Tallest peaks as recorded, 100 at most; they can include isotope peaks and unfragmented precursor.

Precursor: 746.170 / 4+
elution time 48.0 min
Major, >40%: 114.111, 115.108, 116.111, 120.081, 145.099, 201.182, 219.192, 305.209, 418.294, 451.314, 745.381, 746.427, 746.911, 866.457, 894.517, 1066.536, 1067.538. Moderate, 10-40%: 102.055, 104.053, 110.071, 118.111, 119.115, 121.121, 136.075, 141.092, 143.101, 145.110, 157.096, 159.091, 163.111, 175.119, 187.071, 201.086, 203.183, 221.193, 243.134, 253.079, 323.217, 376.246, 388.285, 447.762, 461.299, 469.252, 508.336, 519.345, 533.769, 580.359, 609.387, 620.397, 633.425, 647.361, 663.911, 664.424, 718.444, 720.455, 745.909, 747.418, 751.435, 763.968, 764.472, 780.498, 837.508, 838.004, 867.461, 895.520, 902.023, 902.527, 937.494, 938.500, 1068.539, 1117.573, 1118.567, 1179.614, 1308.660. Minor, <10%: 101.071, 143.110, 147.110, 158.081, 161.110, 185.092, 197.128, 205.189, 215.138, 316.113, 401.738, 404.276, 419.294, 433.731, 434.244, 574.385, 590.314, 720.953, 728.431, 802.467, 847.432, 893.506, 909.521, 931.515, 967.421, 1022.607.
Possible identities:
- (+304.21)-ITTMDAELEFSIK(+304.21)PSTTGK(+304.21) - almost certain, 99%
Modified residues: an iTRAQ 8-plex tag on the N-terminus, an iTRAQ 8-plex tag on K13 and an iTRAQ 8-plex tag on K19
Backbone bonds with an ion: 16 of 18
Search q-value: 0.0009
Precursor neutral mass: 2980.651 Da
Residues whose order the peaks leave open: P14-T16
Fragment annotation:
| m/z | ion |
|---|---|
| 102.055 | imm(E) |
| 104.053 | imm(M) |
| 114.111 | reporter |
| 115.108 | reporter |
| 116.111 | reporter |
| 118.111 | reporter |
| 119.115 | reporter |
| 121.121 | reporter |
| 305.209 | cleaved tag |
| 316.113 | int. DAE |
| 418.294 | b1+ |
| 419.294 | b1+ iso1 |
| 447.762 | y6++ |
| 451.314 | y1+ |
| 508.336 | y2+ |
| 519.345 | b2+ |
| 609.387 | y3+ |
| 620.397 | b3+ |
| 633.425 | int. SIK(+304.21) |
| 663.911 | y7++ |
| 720.455 | y8++ |
| 720.953 | y8++ iso1 |
| 751.435 | b4+ |
| 763.968 | y9++ |
| 764.472 | y9++ iso1 |
| 837.508 | y10++ |
| 838.004 | y10++ iso1 |
| 866.457 | b5+ |
| 867.461 | b5+ iso1 |
| 893.506 | y11-NH3++ |
| 894.517 | y6+ |
| 895.520 | y6+ iso1 |
| 902.023 | y11++ |
| 902.527 | y11++ iso1 |
| 937.494 | b6+ |
| 938.500 | b6+ iso1 |
| 1066.536 | b7+ |
| 1067.538 | b7+ iso1 |
| 1068.539 | b7+ iso2 |
| 1179.614 | b8+ |
| 1308.660 | b9+ |

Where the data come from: Taxon: Penaeus vannamei. Conditions of this sample: material: hepatopancreas; treatment: white spot syndrome virus infection; time: 12 h post infection. Digestion was done with trypsin. The instrument used was Q Exactive HF.